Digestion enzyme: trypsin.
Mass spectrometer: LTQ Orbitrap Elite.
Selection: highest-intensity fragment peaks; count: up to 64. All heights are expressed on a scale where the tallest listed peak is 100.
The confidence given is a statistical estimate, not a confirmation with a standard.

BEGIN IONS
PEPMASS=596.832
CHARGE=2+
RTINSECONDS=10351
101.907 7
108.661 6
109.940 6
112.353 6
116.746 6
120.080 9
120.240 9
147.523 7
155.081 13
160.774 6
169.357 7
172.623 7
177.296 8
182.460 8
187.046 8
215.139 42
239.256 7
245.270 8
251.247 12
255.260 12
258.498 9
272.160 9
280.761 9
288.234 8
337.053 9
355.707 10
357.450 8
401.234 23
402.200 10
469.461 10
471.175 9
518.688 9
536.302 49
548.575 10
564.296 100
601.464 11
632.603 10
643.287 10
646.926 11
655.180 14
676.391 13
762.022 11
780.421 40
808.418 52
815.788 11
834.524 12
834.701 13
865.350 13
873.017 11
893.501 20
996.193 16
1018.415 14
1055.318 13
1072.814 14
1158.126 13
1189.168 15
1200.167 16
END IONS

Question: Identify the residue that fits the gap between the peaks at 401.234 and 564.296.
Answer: The gap equals 163.062 and corresponds to tyrosine (Y), which has a residue mass of 163.063.

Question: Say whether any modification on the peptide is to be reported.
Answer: Yes, the peptide has a TMT 6/10/11-plex tag on the N-terminus.

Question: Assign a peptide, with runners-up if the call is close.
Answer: (+229.16)-GNYPFIGPV - secure, 98%

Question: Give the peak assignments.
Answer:
m/z 564.30: b3
m/z 808.42: b5
m/z 536.30: a3
m/z 215.14: y2
m/z 780.42: a5
m/z 401.23: b2
m/z 120.08: F immonium
m/z 272.16: y3

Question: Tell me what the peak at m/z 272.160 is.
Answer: m/z 272.160 corresponds to y3, i.e. the last 3 residues (GPV), charge 1+.

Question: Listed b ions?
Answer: b2, b3 and b5.